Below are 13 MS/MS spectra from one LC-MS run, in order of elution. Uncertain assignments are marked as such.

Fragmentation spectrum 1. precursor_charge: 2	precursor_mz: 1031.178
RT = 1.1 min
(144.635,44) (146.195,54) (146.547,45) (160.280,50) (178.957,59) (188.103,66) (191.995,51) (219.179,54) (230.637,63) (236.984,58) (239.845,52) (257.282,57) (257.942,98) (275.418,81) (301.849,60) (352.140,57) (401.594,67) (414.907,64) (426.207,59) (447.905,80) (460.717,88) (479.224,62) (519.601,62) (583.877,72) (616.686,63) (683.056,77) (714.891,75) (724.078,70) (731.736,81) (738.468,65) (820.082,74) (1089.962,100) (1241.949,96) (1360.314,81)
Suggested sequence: no peptide assigned

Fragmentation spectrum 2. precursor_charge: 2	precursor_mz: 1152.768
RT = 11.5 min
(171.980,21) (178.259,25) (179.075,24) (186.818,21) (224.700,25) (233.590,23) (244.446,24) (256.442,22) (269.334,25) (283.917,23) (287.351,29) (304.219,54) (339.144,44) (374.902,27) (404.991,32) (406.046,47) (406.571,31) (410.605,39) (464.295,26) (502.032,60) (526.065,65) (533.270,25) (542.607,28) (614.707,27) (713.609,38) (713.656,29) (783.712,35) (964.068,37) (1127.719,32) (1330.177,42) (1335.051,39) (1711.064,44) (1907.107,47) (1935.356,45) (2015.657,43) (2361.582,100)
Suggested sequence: not identified

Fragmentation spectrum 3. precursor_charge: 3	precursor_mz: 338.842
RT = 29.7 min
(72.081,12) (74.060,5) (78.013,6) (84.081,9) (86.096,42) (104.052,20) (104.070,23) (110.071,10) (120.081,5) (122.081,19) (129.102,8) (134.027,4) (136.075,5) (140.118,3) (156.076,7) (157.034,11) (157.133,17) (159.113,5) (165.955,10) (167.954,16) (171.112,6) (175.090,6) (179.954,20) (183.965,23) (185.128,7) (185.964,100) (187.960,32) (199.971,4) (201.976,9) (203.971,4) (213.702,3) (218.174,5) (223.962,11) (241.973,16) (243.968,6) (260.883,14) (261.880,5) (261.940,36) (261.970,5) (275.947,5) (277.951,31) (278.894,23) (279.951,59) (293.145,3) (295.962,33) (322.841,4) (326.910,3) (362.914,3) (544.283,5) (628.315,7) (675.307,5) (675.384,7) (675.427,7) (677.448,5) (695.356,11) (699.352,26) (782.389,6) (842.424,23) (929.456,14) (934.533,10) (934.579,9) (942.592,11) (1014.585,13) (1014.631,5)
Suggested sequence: MAIANTRTH, good
Formula: C41H71N15O13S
Backbone bonds with an ion: 3 of 8
Source protein: DNA-directed RNA polymerase II subunit RPB2 (POLR2B, P30876)
Residues the ladder does not order: M1-I3, N5-T8
Fragment assignments:
mz,ion
156.076,y_1+
628.315,y_5+
699.352,y_6+
842.424,b_8-NH3+
175.090,a_2+
74.060,imm. T
86.096,imm. L/I
104.052,imm. M
110.071,imm. H

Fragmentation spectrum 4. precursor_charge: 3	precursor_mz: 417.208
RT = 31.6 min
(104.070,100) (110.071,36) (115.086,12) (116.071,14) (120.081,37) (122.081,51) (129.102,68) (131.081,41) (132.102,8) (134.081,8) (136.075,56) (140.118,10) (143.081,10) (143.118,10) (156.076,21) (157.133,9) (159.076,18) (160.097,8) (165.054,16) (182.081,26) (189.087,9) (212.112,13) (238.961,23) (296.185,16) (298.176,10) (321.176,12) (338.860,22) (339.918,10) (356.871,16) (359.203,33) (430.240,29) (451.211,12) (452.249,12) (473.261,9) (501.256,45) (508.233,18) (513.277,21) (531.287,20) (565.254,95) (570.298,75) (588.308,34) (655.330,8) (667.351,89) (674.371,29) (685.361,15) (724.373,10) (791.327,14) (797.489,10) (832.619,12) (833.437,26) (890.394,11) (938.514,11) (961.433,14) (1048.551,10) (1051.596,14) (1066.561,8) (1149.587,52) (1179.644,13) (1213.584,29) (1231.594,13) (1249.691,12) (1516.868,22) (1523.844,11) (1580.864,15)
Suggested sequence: RM[Oxidation]FGGPGTASRP, firm
Formula: C52H84N18O16S
Backbone bonds with an ion: 8 of 11
Source protein: Vimentin (VIM, P08670)
Residues the ladder does not order: R1-F3, S10-R11
Fragment assignments:
mz,ion
116.071,y_1+
359.203,y_3+
430.240,y_4+
531.287,y_5+
588.308,y_6+
685.361,y_7+
451.211,b_3+
508.233,b_4+
565.254,b_5+
513.277,y_5-H2O+
570.298,y_6-H2O+
667.351,y_7-H2O+
724.373,y_8-H2O+
501.256,b_5-CH4SO+
655.330,b_7-CH4SO+
120.081,imm. F

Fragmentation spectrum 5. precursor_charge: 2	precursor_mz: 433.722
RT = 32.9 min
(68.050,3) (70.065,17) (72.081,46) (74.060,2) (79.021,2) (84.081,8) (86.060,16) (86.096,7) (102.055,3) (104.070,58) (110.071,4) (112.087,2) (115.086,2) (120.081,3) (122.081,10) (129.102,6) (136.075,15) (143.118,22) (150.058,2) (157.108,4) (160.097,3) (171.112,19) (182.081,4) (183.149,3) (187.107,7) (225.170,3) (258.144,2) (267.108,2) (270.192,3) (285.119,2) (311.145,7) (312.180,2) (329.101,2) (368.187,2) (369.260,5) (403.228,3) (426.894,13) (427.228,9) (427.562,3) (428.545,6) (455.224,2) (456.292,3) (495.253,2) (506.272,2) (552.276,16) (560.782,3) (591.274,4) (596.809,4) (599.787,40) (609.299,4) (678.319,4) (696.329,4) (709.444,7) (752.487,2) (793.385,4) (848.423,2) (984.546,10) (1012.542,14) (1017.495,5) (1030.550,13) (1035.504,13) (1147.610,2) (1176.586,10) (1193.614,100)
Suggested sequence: VASGPGLEH, good
Formula: C37H59N11O13
Backbone bonds with an ion: 5 of 8
Source protein: Filamin-B (FLNB, O75369)
Residues the ladder does not order: V1-A2, G6-L7, E8-H9
Fragment assignments:
mz,ion
285.119,y_2+
455.224,y_4+
552.276,y_5+
609.299,y_6+
696.329,y_7+
171.112,b_2+
258.144,b_3+
267.108,y_2-H2O+
678.319,y_7-H2O+
143.118,a_2+
70.065,imm. P
72.081,imm. V
86.096,imm. L/I
102.055,imm. E
110.071,imm. H

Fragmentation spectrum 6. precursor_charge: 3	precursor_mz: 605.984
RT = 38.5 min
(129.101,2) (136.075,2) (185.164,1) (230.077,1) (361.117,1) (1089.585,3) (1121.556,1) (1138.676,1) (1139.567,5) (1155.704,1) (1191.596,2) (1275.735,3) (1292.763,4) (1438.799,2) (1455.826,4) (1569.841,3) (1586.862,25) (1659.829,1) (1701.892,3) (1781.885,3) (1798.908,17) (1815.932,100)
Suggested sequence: NDMYHSRALQVVRAR, good
Formula: C76H126N28O22S
Backbone bonds with an ion: 5 of 14
Source protein: Cystatin-C (CST3, P01034)
Residues the ladder does not order: S6-R15
Fragment assignments:
mz,ion
1155.704,y_10+
1292.763,y_11+
1455.826,y_12+
1586.862,y_13+
1701.892,y_14+
230.077,b_2+
361.117,b_3+
1138.676,y_10-NH3+
1275.735,y_11-NH3+
1438.799,y_12-NH3+
1569.841,y_13-NH3+
1815.932,precursor+
136.075,imm. Y

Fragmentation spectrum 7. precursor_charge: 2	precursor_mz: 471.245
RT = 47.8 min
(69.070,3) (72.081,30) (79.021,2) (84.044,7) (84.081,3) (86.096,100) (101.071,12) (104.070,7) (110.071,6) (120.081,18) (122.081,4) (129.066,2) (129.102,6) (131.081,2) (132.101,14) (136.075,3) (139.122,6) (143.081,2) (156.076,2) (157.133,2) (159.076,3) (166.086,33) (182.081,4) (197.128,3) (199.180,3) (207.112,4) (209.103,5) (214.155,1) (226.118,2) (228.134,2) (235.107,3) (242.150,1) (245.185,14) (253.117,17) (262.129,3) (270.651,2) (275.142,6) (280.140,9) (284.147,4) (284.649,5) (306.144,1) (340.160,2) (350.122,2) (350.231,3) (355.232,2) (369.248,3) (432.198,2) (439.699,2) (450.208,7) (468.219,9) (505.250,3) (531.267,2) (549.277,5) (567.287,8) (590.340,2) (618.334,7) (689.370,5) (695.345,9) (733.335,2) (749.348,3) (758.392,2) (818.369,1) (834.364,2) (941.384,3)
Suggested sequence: AAHPQLASF, good
Formula: C43H64N12O12
Backbone bonds with an ion: 6 of 8
Source protein: Bromodomain adjacent to zinc finger domain protein 2B (BAZ2B, Q9UIF8)
Residues the ladder does not order: P4-Q5
Fragment assignments:
mz,ion
166.086,y_1+
253.117,y_2+
143.081,b_2+
280.140,b_3+
505.250,b_5+
618.334,b_6+
689.370,b_7+
235.107,y_2-H2O+
306.144,y_3-H2O+
262.129,b_3-H2O+
758.392,b_8-H2O+
590.340,a_6+
131.081,int(AS-CO)
159.076,int(AS)
209.103,int(AH)
214.155,int(QL-CO)
226.118,int(PQ)
242.150,int(QL)
84.044,imm. Q-NH3
86.096,imm. L/I
101.071,imm. Q
110.071,imm. H
120.081,imm. F

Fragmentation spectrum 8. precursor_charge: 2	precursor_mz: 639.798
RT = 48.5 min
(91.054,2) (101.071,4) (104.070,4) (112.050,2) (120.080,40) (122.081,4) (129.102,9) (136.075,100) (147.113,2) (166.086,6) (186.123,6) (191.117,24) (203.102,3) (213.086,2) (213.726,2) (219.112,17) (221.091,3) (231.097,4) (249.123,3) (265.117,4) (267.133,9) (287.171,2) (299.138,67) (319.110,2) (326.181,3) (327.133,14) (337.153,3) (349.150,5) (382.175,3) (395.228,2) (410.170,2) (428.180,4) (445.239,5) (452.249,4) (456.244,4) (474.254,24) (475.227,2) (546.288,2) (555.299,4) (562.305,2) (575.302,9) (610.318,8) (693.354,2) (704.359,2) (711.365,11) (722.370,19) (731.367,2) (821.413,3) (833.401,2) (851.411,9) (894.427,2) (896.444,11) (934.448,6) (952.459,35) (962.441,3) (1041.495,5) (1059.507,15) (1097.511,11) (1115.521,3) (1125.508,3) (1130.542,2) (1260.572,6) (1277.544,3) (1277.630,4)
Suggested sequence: YYTEFTPTEK, firm
Formula: C60H83N11O20
Backbone bonds with an ion: 7 of 9
Source protein: Beta-2-microglobulin (B2M, P61769)
Residues the ladder does not order: P7-E9
Fragment assignments:
mz,ion
147.113,y_1+
474.254,y_4+
575.302,y_5+
722.370,y_6+
851.411,y_7+
952.459,y_8+
1115.521,y_9+
327.133,b_2+
428.180,b_3+
129.102,y_1-H2O+
456.244,y_4-H2O+
704.359,y_6-H2O+
833.401,y_7-H2O+
934.448,y_8-H2O+
1097.511,y_9-H2O+
410.170,b_3-H2O+
299.138,a_2+
203.102,int(TE-CO)
213.086,int(TE-H2O)
231.097,int(TE)
249.123,int(FT)
265.117,int(YT)
120.080,imm. F
136.075,imm. Y

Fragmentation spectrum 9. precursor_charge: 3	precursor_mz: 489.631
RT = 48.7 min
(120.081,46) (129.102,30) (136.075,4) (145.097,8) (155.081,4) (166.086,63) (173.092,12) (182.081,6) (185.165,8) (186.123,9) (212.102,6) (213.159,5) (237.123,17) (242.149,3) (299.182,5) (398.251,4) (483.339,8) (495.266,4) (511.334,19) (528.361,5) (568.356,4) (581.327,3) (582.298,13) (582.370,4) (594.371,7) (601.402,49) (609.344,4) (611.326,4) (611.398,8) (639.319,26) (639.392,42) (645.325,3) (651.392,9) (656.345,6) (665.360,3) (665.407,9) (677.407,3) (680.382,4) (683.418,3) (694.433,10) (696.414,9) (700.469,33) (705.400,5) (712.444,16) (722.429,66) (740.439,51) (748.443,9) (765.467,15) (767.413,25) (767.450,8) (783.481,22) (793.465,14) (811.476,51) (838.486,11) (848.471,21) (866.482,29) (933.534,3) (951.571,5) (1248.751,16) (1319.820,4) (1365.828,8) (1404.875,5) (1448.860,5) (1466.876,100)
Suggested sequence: [Gln->pyro-Glu]-QRNLSGKVILRVT, firm
Formula: C64H115N21O18
Backbone bonds with an ion: 6 of 12
Source protein: CD83 antigen (CD83, Q01151)
Residues the ladder does not order: Q1-L4, I9-R11, V12-T13
Fragment assignments:
mz,ion
601.402,y_5+
700.469,y_6+
495.266,b_4+
582.298,b_5+
639.319,b_6+
767.413,b_7+
866.482,b_8+
1248.751,b_11+
848.471,b_8-H2O+
665.407,b_12-H2O++
611.326,a_6+
838.486,a_8+
1466.876,precursor+

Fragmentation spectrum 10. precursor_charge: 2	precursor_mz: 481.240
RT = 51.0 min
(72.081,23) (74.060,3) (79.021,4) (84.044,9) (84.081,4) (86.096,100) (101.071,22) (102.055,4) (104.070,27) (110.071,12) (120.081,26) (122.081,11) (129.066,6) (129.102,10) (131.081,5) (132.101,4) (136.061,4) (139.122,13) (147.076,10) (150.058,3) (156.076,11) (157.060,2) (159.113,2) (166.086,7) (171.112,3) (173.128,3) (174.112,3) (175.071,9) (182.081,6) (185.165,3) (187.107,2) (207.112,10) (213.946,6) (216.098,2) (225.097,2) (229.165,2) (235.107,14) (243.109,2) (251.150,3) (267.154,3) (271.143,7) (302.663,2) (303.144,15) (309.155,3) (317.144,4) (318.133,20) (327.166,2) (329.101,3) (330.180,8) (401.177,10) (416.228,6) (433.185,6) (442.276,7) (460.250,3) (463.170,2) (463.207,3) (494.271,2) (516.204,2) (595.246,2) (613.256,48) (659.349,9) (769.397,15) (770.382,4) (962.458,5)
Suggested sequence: SSQGSVIHF, good
Formula: C42H64N12O14
Backbone bonds with an ion: 5 of 8
Source protein: DNA-dependent protein kinase catalytic subunit (PRKDC, P78527)
Residues the ladder does not order: G4-V6
Fragment assignments:
mz,ion
166.086,y_1+
303.144,y_2+
416.228,y_3+
659.349,y_6+
330.180,y_6++
175.071,b_2+
769.397,y_7-H2O+
770.382,y_7-NH3+
157.060,b_2-H2O+
147.076,a_2+
159.113,int(SV-CO)
187.107,int(SV)
216.098,int(SQ)
251.150,int(IH)
72.081,imm. V
84.044,imm. Q-NH3
86.096,imm. L/I
101.071,imm. Q
110.071,imm. H
120.081,imm. F

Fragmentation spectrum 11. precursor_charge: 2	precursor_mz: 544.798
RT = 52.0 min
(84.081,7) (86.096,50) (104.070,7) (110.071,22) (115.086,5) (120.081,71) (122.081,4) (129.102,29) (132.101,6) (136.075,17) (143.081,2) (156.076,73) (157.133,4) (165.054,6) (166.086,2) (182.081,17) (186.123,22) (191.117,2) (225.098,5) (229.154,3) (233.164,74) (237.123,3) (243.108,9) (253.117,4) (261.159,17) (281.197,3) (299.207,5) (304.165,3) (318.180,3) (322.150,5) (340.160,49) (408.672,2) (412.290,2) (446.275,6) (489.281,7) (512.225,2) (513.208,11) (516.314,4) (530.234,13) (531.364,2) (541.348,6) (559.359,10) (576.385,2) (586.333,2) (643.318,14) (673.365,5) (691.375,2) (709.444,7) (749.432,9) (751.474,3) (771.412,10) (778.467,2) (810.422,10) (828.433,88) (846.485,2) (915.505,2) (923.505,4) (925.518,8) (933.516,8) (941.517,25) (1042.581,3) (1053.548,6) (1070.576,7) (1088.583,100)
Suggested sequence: FINPKGNWL, tentative
Fragment assignments:
mz,ion
132.101,y_1+
318.180,y_2+
828.433,y_7+
941.517,y_8+
261.159,b_2+
771.412,b_7+
233.164,a_2+
1088.583,precursor+
84.081,imm. K-NH3
86.096,imm. L/I
120.081,imm. F

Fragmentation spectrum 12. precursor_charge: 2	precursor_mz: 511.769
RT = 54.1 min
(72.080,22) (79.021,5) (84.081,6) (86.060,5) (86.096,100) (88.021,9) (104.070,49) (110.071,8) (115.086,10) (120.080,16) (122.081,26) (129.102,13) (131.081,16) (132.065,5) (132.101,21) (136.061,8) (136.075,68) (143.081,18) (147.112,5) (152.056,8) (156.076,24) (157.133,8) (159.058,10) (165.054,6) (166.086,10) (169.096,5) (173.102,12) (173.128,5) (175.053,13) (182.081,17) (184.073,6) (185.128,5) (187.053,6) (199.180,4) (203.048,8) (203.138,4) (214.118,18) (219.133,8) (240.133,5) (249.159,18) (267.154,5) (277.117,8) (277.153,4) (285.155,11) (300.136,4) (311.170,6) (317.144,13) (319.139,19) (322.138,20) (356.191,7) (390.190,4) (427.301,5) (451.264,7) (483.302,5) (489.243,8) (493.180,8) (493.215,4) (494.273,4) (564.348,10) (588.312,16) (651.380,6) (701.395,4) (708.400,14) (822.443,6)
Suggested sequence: SAYIVAVYH, good
Formula: C49H71N11O13
Backbone bonds with an ion: 5 of 8
Source protein: DNA polymerase epsilon catalytic subunit A (POLE, Q07864)
Residues the ladder does not order: S1-Y3, A6-V7
Fragment assignments:
mz,ion
156.076,y_1+
319.139,y_2+
489.243,y_4+
588.312,y_5+
701.395,y_6+
322.138,b_3+
131.081,a_2+
72.080,imm. V
86.096,imm. L/I
110.071,imm. H
136.075,imm. Y

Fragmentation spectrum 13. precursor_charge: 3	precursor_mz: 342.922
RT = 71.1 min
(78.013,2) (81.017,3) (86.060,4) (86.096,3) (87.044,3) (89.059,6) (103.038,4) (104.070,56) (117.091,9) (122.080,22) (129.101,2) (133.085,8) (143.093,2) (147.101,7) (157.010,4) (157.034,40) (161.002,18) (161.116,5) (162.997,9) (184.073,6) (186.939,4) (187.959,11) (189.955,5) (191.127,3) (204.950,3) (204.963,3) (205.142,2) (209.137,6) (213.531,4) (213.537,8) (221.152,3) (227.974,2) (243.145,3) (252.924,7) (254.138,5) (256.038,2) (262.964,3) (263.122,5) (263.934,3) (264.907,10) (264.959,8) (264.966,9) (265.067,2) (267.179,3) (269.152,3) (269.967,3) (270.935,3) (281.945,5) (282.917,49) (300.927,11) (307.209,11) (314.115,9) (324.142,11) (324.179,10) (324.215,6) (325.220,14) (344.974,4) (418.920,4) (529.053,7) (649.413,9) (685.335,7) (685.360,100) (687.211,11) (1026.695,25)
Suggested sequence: none found

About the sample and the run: The study covers Homo sapiens and Human immunodeficiency virus 1. Experimental condition: strain: CD4.221-C*12:02; material: B lymphoblastoid cells; treatment: HIV-1 NL4-3 infection; genotype: virus wild type; time: 3 days post infection; extract: HLA class I peptides (W6/32 immunoprecipitation); fraction: even fraction pool. Take into account that no protease digestion was applied to these peptides. Acquisition was done on Q Exactive HF.